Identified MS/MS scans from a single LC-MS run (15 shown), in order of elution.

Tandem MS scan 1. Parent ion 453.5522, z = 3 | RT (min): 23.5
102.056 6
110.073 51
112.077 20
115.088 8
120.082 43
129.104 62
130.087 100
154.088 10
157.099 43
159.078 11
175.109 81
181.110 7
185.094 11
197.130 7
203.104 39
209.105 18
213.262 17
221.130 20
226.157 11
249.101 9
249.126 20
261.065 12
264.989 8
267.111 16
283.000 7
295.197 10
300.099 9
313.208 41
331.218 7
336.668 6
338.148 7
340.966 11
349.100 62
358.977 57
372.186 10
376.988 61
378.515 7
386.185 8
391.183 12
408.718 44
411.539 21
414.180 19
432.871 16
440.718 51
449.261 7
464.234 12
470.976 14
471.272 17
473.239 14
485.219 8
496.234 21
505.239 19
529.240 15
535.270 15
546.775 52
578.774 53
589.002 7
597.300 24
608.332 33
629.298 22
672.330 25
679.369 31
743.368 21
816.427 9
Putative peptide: TTFEHAHNM(+15.99)RV
Chance of being right: 99%
Interpreted peaks: 102.056 is imm E, 110.073 is imm H, 120.082 is imm F, 175.109 is a2, 185.094 is b2-H2O, 203.104 is b2, 336.668 is y5(2+), 338.148 is EHA internal, 372.186 is y6(2+), 386.185 is y9(3+), 408.718 is y7-CH4SO(2+), 414.180 is FEH internal, 440.718 is y7(2+), 471.272 is y4-CH4SO, 473.239 is y8-CH4SO(2+), 485.219 is FEHA internal, 496.234 is y8-H2O(2+), 505.239 is y8(2+), 535.270 is y4, 546.775 is y9-CH4SO(2+), 578.774 is y9(2+), 597.300 is y10-CH4SO(2+), 608.332 is y5-CH4SO, 629.298 is y10(2+), 672.330 is y5, 679.369 is y6-CH4SO, 743.368 is y6, 816.427 is y7-CH4SO

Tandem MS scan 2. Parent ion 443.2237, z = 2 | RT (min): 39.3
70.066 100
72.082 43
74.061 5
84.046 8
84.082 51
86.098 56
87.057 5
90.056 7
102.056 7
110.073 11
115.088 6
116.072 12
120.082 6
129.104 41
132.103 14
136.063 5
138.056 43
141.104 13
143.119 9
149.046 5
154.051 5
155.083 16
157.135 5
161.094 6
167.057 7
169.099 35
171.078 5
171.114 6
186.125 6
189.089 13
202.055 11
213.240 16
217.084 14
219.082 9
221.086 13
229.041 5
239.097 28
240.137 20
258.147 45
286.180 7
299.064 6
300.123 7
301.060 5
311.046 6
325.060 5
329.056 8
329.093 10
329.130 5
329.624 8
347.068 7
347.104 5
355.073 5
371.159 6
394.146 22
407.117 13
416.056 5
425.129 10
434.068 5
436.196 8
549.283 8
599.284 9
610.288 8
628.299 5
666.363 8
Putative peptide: SETAPAAPAA
Chance of being right: 90%
Interpreted peaks: 70.066 is imm P, 74.061 is imm T, 84.046 is imm E-H2O, 90.056 is y1, 102.056 is imm E, 161.094 is y2, 189.089 is a2, 217.084 is b2, 240.137 is y3-H2O, 258.147 is y3, 300.123 is b3-H2O, 371.159 is b4-H2O, 610.288 is b7-H2O, 628.299 is b7

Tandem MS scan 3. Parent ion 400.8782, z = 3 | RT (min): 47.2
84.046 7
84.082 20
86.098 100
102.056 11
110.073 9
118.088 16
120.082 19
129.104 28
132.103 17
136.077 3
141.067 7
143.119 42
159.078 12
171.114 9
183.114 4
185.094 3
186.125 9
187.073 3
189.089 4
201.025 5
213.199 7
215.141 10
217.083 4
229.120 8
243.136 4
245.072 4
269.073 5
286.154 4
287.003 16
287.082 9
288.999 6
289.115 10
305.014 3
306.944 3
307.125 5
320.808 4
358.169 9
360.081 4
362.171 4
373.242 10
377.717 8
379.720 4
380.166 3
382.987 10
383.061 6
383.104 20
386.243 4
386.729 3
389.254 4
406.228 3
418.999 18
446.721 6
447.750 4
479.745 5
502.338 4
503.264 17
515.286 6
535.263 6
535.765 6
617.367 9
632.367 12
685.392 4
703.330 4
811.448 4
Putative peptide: LEM(+15.99)GHDITRL
Chance of being right: 99%
Interpreted peaks: 84.046 is imm E-H2O, 86.098 is imm L/I, 102.056 is imm E, 110.073 is imm H, 132.103 is y1, 186.125 is y3-H2O(2+), 215.141 is a2, 243.136 is b2, 377.717 is y6(2+), 389.254 is y3, 406.228 is y7(2+), 447.750 is y8-CH4SO(2+), 479.745 is y8(2+), 502.338 is y4, 535.263 is b9(2+), 535.765 is b9(2+) M+1, 617.367 is y5, 811.448 is y7

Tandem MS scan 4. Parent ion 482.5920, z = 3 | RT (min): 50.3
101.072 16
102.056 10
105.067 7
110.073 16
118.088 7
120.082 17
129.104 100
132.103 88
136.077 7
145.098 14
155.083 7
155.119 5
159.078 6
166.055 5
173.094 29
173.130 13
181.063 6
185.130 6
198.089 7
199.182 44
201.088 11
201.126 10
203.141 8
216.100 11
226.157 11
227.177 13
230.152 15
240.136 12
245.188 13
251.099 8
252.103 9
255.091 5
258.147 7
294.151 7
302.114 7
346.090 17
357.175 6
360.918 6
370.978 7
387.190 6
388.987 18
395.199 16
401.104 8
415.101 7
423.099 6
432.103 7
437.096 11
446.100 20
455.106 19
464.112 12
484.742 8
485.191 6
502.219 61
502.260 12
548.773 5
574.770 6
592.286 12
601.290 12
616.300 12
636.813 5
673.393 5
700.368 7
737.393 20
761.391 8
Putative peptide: KEEDPKTASQSLL
Chance of being right: 90%
Interpreted peaks: 101.072 is imm Q, 102.056 is imm E, 132.103 is y1, 227.177 is y2-H2O, 230.152 is a2, 240.136 is b2-H2O, 245.188 is y2, 258.147 is b2, 387.190 is b3, 484.742 is b9-H2O(2+), 485.191 is b4-NH3, 502.219 is b4, 548.773 is b10-H2O(2+), 592.286 is b11-H2O(2+), 601.290 is b11(2+)

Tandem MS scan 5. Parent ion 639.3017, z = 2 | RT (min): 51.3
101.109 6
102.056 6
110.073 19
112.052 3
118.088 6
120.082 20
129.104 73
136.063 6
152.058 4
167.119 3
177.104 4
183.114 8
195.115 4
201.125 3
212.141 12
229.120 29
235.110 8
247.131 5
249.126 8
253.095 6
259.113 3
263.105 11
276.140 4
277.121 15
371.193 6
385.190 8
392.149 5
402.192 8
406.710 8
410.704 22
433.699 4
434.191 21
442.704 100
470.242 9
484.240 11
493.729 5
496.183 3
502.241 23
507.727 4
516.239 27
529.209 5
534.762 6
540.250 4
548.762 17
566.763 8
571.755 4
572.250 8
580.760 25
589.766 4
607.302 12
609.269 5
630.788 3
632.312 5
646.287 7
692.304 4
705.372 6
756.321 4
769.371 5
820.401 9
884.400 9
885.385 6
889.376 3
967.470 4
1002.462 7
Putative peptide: KM(+15.99)LNEHDFEV
Chance of being right: 99%
Interpreted peaks: 101.109 is a1, 102.056 is imm E, 110.073 is imm H, 118.088 is y1, 120.082 is imm F, 212.141 is b2-CH4SO, 229.120 is y2-H2O, 235.110 is DF-CO internal, 247.131 is y2, 249.126 is FE-CO internal, 253.095 is HD internal, 259.113 is b2-NH3, 263.105 is DF internal, 276.140 is b2, 277.121 is FE internal, 385.190 is b6(2+), 392.149 is DFE internal, 433.699 is b7-H2O(2+), 434.191 is b7-NH3(2+), 442.704 is b7(2+), 496.183 is NEHD internal, 507.727 is b8-NH3(2+), 516.239 is b8(2+), 529.209 is EHDF internal, 571.755 is b9-H2O(2+), 572.250 is b9-NH3(2+), 580.760 is b9(2+), 607.302 is precursor-CH4SO(2+), 630.788 is precursor-NH3(2+), 632.312 is b5, 646.287 is y5, 705.372 is b6-CH4SO, 769.371 is b6, 820.401 is b7-CH4SO, 884.400 is b7, 889.376 is y7, 967.470 is b8-CH4SO, 1002.462 is y8

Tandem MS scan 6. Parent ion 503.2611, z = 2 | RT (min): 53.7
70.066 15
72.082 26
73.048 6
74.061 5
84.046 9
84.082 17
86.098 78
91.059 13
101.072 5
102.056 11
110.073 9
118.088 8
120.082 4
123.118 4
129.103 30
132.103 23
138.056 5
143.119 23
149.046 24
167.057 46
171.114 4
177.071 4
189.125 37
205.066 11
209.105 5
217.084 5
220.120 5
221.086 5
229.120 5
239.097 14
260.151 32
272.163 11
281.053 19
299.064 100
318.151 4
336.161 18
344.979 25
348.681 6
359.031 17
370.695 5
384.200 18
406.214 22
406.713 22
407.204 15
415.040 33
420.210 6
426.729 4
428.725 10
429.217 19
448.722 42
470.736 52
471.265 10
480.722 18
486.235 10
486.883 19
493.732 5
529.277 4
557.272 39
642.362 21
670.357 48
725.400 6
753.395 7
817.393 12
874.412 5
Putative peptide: REAEAIM(+15.99)GL
Chance of being right: 99%
Interpreted peaks: 84.046 is imm E-H2O, 86.098 is imm L/I, 102.056 is imm E, 132.103 is y1, 171.114 is y2-H2O, 189.125 is y2, 272.163 is y3-CH4SO, 318.151 is y3-H2O, 336.161 is y3, 471.265 is precursor-CH4SO(2+), 486.235 is b4, 529.277 is a5, 557.272 is b5, 642.362 is a6, 670.357 is b6, 753.395 is b7-CH4SO, 817.393 is b7, 874.412 is b8

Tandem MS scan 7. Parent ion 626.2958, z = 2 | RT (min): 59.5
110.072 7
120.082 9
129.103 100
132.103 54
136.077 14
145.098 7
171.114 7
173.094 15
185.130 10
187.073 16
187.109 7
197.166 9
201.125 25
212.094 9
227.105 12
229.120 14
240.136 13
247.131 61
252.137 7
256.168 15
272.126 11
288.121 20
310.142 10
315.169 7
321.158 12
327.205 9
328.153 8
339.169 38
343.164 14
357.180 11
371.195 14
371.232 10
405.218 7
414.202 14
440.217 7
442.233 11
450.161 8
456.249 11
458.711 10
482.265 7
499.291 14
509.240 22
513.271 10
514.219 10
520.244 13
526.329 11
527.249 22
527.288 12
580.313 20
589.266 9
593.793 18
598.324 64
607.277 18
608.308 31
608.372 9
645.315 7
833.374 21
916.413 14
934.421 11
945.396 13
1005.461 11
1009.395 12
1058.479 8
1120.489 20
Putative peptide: KEFDSPETADL
Chance of being right: 99%
Interpreted peaks: 120.082 is imm F, 132.103 is y1, 229.120 is y2-H2O, 240.136 is b2-H2O, 247.131 is y2, 288.121 is TAD internal, 310.142 is PET-H2O internal, 328.153 is PET internal, 405.218 is b3, 458.711 is b8-H2O(2+), 514.219 is PETAD internal, 520.244 is b4, 589.266 is b5-H2O, 607.277 is b5, 645.315 is y6, 833.374 is b7, 916.413 is b8-H2O, 934.421 is b8, 1005.461 is b9, 1120.489 is b10

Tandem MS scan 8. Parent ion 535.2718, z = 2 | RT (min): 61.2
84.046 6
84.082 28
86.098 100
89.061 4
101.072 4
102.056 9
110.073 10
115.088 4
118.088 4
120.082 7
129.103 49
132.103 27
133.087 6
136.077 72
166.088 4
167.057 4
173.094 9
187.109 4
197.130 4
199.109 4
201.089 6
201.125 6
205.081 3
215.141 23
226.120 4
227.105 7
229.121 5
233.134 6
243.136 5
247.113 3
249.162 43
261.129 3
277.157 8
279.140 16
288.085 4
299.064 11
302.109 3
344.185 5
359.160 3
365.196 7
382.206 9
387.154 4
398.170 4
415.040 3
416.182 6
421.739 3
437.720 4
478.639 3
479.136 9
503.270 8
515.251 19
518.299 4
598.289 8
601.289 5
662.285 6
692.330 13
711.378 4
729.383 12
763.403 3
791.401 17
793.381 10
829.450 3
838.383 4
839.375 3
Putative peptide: YLKDGDVM(+15.99)L
Chance of being right: 99%
Interpreted peaks: 84.082 is imm K-NH3, 86.098 is imm L/I, 132.103 is y1, 136.077 is imm Y, 215.141 is y2-CH4SO, 247.113 is VM(+15.99) internal, 249.162 is a2, 261.129 is y2-H2O, 277.157 is b2, 279.140 is y2, 288.085 is DGD internal, 387.154 is DGDV internal, 416.182 is KDGD internal, 503.270 is precursor-CH4SO(2+), 601.289 is y6-CH4SO, 692.330 is b6, 729.383 is y7-CH4SO, 763.403 is a7, 791.401 is b7, 793.381 is y7

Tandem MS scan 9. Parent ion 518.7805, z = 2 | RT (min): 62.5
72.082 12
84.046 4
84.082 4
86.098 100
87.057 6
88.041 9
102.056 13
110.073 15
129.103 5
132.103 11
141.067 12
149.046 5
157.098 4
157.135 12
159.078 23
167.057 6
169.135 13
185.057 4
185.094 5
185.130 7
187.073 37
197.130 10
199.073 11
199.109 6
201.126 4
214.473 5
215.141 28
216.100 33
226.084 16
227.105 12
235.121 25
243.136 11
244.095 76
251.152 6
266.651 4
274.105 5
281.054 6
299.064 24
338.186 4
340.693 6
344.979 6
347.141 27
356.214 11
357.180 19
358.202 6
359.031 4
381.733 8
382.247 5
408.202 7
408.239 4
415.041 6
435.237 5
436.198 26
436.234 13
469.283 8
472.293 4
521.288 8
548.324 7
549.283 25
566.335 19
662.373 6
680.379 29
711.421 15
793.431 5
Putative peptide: NEIPNSHIL
Chance of being right: 99%
Interpreted peaks: 84.046 is imm E-H2O, 86.098 is imm L/I, 87.057 is a1, 102.056 is imm E, 110.073 is imm H, 132.103 is y1, 216.100 is a2, 226.084 is b2-H2O, 244.095 is b2, 338.186 is SHI internal, 340.693 is y6(2+), 357.180 is b3, 382.247 is y3, 436.198 is PNSH internal, 469.283 is y4, 549.283 is PNSHI internal, 662.373 is y6-H2O, 680.379 is y6

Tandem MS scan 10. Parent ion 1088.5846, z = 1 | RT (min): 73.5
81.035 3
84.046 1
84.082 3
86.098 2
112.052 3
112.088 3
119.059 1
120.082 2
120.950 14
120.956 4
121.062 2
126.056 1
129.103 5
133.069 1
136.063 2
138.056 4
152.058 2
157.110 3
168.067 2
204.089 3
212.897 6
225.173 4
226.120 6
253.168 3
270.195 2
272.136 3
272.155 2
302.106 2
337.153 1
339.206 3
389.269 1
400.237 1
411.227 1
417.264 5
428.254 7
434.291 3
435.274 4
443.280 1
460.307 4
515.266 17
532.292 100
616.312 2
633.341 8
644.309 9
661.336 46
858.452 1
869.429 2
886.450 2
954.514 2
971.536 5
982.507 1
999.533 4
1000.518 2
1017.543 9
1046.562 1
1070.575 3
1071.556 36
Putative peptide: RLFDEPQLA
Chance of being right: 99%
Interpreted peaks: 84.046 is imm E-H2O, 86.098 is imm L/I, 112.088 is imm R-NH3, 120.082 is imm F, 226.120 is PQ internal, 270.195 is b2, 339.206 is PQL internal, 389.269 is a3, 411.227 is y4-NH3, 417.264 is b3, 428.254 is y4, 515.266 is b4-NH3, 532.292 is b4, 633.341 is a5, 644.309 is b5-NH3, 661.336 is b5, 858.452 is a7, 869.429 is b7-NH3, 886.450 is b7, 971.536 is a8, 982.507 is b8-NH3, 999.533 is b8, 1070.575 is precursor-H2O, 1071.556 is precursor-NH3

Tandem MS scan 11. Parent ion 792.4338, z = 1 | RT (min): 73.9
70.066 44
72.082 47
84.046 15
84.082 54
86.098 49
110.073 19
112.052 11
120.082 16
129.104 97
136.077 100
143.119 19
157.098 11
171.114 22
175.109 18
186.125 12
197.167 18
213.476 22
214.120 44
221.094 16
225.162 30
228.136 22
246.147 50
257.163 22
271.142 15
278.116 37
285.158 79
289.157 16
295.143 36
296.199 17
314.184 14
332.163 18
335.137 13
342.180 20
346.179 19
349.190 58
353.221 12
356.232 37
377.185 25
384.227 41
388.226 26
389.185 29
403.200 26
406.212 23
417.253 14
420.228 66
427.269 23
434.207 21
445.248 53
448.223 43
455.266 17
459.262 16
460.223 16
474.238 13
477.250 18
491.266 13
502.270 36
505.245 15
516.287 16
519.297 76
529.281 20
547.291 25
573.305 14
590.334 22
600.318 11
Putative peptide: GLYGGVAGV
Chance of being right: 99%
Interpreted peaks: 72.082 is imm V, 86.098 is imm L/I, 136.077 is imm Y, 143.119 is a2, 157.098 is y2-H2O, 171.114 is b2, 175.109 is y2, 214.120 is GGV internal, 228.136 is y3-H2O, 246.147 is y3, 278.116 is YGG internal, 285.158 is GGVA internal, 377.185 is YGGV internal, 420.228 is a5, 448.223 is b5, 459.262 is y6, 519.297 is a6, 529.281 is b6-H2O, 547.291 is b6, 600.318 is b7-H2O

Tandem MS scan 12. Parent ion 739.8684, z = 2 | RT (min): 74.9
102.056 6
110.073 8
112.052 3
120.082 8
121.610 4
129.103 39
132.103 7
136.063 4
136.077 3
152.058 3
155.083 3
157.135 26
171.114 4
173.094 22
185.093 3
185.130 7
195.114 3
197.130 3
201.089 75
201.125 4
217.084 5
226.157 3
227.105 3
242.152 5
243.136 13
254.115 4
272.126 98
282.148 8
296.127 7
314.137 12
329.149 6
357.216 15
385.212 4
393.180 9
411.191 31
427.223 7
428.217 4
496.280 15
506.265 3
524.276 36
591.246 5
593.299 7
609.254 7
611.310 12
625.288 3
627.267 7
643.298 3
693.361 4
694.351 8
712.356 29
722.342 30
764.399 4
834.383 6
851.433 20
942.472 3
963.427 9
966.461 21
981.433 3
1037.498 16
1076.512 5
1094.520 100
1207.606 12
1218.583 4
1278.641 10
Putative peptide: AEAIGADSARFEEL
Chance of being right: 99%
Interpreted peaks: 102.056 is imm E, 120.082 is imm F, 132.103 is y1, 157.135 is AI-CO internal, 171.114 is IG internal, 173.094 is a2, 185.130 is AI internal, 201.089 is b2, 242.152 is AIG internal, 243.136 is y2-H2O, 254.115 is b3-H2O, 272.126 is b3, 357.216 is a4, 385.212 is b4, 693.361 is y5, 764.399 is y6, 851.433 is y7, 942.472 is b10, 966.461 is y8, 1037.498 is y9, 1076.512 is y10-H2O, 1094.520 is y10, 1207.606 is y11, 1218.583 is b12, 1278.641 is y12

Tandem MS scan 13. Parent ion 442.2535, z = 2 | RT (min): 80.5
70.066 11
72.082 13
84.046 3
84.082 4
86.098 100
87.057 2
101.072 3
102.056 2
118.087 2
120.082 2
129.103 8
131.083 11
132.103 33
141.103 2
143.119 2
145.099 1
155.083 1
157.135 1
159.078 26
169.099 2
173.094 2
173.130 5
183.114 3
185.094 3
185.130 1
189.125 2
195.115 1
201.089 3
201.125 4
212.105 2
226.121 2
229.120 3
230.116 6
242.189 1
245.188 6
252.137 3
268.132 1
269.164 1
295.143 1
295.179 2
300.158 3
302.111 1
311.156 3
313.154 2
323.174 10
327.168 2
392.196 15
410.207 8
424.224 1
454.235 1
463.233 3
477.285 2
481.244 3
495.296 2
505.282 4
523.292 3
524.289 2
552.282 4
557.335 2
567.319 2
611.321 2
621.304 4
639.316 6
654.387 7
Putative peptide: SAAPPGASLL
Chance of being right: 99%
Interpreted peaks: 70.066 is imm P, 86.098 is imm L/I, 131.083 is a2, 132.103 is y1, 141.103 is AP-CO internal, 155.083 is PG internal, 159.078 is b2, 169.099 is AP internal, 173.130 is SL-CO internal, 183.114 is SL-H2O internal, 195.115 is PP internal, 201.125 is SL internal, 212.105 is b3-H2O, 226.121 is PGA internal, 230.116 is b3, 245.188 is y2, 252.137 is PPG internal, 313.154 is PGAS internal, 323.174 is APPG internal, 327.168 is b4, 410.207 is PPGAS internal, 424.224 is b5, 463.233 is b6-H2O, 481.244 is b6, 523.292 is PPGASL internal, 524.289 is a7, 552.282 is b7, 557.335 is y6, 611.321 is a8, 621.304 is b8-H2O, 639.316 is b8, 654.387 is y7

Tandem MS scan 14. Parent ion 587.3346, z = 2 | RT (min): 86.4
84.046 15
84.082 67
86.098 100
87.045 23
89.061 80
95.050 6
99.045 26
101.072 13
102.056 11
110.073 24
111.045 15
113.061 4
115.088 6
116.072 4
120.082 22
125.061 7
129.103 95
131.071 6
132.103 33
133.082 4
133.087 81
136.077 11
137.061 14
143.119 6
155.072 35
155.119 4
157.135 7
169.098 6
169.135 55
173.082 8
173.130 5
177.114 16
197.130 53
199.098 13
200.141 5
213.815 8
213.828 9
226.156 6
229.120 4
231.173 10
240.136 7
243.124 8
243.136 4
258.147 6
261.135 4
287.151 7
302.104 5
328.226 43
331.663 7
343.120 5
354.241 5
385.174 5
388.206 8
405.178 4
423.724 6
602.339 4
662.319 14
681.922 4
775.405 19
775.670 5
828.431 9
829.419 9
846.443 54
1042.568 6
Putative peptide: KEFEQLAPVL
Chance of being right: 99%
Interpreted peaks: 84.046 is imm E-H2O, 84.082 is imm K-NH3, 86.098 is imm L/I, 101.072 is imm Q, 102.056 is imm E, 120.082 is imm F, 132.103 is y1, 231.173 is y2, 240.136 is b2-H2O, 258.147 is b2, 328.226 is y3, 331.663 is b5(2+), 388.206 is b6(2+), 405.178 is FEQ internal, 423.724 is b7(2+), 662.319 is b5, 775.405 is b6, 828.431 is b7-H2O, 829.419 is b7-NH3, 846.443 is b7, 1042.568 is b9

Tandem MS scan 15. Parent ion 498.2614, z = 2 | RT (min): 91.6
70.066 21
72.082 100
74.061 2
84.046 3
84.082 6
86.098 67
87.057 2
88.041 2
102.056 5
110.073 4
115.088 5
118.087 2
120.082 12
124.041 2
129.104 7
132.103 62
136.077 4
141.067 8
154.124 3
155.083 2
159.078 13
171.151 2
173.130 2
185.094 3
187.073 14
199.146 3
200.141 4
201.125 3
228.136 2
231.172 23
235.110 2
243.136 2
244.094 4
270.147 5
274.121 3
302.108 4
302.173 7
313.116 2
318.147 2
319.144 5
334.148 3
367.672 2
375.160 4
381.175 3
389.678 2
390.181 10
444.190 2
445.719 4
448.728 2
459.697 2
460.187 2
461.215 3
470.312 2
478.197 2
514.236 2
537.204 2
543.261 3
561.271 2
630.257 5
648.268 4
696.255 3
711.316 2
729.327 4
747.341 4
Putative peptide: GEGSFSTVVL
Chance of being right: 99%
Interpreted peaks: 72.082 is imm V, 74.061 is imm T, 84.046 is imm E-H2O, 86.098 is imm L/I, 102.056 is imm E, 120.082 is imm F, 132.103 is y1, 159.078 is a2, 171.151 is VV-CO internal, 173.130 is TV-CO internal, 187.073 is b2, 199.146 is VV internal, 201.125 is TV internal, 231.172 is y2, 235.110 is SF internal, 244.094 is b3, 313.116 is b4-H2O, 460.187 is b5-H2O, 478.197 is b5, 648.268 is b7-H2O, 747.341 is b8-H2O

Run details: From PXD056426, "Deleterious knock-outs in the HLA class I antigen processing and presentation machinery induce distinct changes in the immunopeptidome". The sample material stems from Homo sapiens. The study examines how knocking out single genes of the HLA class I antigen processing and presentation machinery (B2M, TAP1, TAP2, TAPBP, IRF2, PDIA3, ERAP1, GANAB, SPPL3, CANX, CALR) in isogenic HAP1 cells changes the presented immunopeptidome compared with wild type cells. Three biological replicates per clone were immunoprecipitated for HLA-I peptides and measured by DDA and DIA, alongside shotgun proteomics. Which protease was used? None; the peptides were measured undigested. The fragmentation method was HCD, and the measurements were made on Q Exactive HF.